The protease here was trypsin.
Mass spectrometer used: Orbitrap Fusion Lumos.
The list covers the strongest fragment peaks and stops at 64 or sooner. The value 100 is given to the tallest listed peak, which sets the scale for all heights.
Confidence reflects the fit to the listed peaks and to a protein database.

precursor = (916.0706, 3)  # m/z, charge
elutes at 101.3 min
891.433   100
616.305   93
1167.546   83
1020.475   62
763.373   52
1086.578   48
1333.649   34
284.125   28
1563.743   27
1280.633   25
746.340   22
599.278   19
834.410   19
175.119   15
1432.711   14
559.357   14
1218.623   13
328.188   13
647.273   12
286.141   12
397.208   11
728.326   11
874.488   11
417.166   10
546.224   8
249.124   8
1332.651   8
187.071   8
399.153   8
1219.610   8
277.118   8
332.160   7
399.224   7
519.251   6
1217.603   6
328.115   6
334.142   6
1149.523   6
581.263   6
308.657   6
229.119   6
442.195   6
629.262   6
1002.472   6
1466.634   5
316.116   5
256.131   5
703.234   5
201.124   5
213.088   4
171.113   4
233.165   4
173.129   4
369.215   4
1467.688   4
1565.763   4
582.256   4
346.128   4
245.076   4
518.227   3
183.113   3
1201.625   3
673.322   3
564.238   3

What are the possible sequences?
ADETFTVGDSC(cam)PGEIFEGAFPSQER, probability 99%

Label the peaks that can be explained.
mz,ion
173.129,int(TV-CO)
175.119,y1
183.113,int(TV-H2O)
187.071,b2
201.124,int(TV)
245.076,int(DE)
249.124,int(TF)
277.118,int(FE)
284.125,int(PGE)
308.657,y5^2+
316.116,b3
332.160,int(FPS)
334.142,int(FEG)
397.208,int(PGEI)
399.153,b4-H2O
417.166,b4
442.195,int(PSQE)
519.251,y4
546.224,b5-H2O
599.278,y5-NH3
616.305,y5
647.273,b6-H2O
673.322,int(PGEIFE)
746.340,b7-H2O
763.373,y6
834.410,y7
891.433,y8
1002.472,y9-H2O
1020.475,y9
1149.523,y10-H2O
1167.546,y10
1280.633,y11
1563.743,y14